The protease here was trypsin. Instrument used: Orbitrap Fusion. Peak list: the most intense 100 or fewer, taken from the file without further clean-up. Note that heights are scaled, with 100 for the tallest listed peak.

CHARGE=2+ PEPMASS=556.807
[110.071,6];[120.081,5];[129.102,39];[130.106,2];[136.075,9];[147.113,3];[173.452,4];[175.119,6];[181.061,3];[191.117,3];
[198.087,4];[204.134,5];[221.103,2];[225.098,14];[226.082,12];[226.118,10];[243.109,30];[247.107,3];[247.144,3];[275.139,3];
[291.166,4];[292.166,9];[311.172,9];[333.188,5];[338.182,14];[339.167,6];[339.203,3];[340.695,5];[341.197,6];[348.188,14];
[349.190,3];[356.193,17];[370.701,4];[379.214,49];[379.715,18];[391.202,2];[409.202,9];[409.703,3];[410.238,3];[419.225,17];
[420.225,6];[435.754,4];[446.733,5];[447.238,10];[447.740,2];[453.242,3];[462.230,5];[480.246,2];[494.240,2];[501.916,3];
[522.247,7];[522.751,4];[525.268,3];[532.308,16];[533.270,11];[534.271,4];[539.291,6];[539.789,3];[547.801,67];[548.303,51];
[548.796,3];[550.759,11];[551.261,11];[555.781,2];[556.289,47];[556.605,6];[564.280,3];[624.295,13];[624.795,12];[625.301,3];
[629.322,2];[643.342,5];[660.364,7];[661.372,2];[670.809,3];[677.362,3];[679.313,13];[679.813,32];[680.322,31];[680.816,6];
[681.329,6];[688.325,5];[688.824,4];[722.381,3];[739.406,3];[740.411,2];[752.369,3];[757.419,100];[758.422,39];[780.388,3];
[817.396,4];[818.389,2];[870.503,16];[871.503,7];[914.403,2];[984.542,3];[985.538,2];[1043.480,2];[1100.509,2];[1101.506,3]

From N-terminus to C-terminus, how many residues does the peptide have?
The peptide has 11 residues.

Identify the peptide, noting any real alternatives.
QNLPQLAGSGK
Match probability: 0.99

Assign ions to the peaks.
* 757.419 = y8
* 547.801 = p-18^2
* 548.303 = p-18^2 isotope
* 379.214 = y8^2
* 129.102 = y1-18
* 758.422 = y8 isotope
* 243.109 = b2
* 379.715 = y8^2 isotope
* 419.225 = y5
* 356.193 = b3
* 532.308 = y6
* 870.503 = y9
* 348.188 = y4
* 338.182 = b3-18
* 225.098 = b2-18
* 226.082 = b2-17
* 226.118 = int(PQ)
* 871.503 = y9 isotope
* 660.364 = y7
* 339.167 = b3-17
* 420.225 = y5 isotope
* 643.342 = y7-17
* 204.134 = y2
* 435.754 = y9^2
* 370.701 = y8-17^2
* 291.166 = y3
* 147.113 = y1
* 339.203 = int(LPQ)
* 984.542 = y10
* 739.406 = y8-18
* 677.362 = b6-17
* 564.280 = b5-17
* 453.242 = b4
* 410.238 = int(PQLA)
* 349.190 = y4 isotope
* 661.372 = y7 isotope
* 130.106 = y1-18 isotope
* 740.411 = y8-18 isotope
* 985.538 = y10 isotope

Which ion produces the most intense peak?
m/z 757.419: y8, the last 8 residues (PQLAGSGK), charge 1+.